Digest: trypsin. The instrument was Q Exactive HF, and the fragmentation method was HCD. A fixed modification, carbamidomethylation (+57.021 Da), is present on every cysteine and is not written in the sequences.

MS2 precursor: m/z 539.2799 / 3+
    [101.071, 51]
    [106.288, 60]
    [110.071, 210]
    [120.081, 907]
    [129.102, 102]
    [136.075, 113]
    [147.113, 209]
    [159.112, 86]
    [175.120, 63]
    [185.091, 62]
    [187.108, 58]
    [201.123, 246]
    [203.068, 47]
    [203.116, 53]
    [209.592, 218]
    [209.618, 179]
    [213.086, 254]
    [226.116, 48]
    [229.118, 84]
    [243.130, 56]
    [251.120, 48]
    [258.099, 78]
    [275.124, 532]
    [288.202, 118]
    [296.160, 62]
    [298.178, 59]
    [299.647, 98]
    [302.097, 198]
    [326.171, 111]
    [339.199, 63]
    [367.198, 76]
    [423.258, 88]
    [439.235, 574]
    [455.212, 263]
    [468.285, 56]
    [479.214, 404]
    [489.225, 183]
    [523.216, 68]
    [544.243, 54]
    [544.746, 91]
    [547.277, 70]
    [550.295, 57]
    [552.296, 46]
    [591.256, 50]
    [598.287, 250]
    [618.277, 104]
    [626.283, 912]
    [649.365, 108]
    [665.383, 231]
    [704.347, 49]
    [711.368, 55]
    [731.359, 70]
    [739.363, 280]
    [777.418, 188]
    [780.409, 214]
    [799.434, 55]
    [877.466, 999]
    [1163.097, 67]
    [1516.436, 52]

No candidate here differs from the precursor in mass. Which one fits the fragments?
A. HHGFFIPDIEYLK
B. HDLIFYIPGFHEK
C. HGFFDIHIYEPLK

A - HHGFFIPDIEYLK.

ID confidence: very strong
Peaks accounted for: 110.071 imm. H, 120.081 imm. F, 129.102 y1-H2O+, 136.075 imm. Y, 147.113 y1+, 185.091 PD-CO internal, 201.123 DI-CO internal, 213.086 PD internal, 229.118 DI internal, 243.130 IE internal, 275.124 b2+, 326.171 IPD internal, 423.258 y3+, 439.235 y7++, 455.212 PDIE internal, 479.214 b4+, 489.225 HGFF internal, 552.296 y4+, 598.287 a5+, 618.277 PDIEY internal, 626.283 b5+, 665.383 y5+, 711.368 a6+, 731.359 PDIEYL internal, 739.363 b6+, 780.409 y6+, 877.466 y7+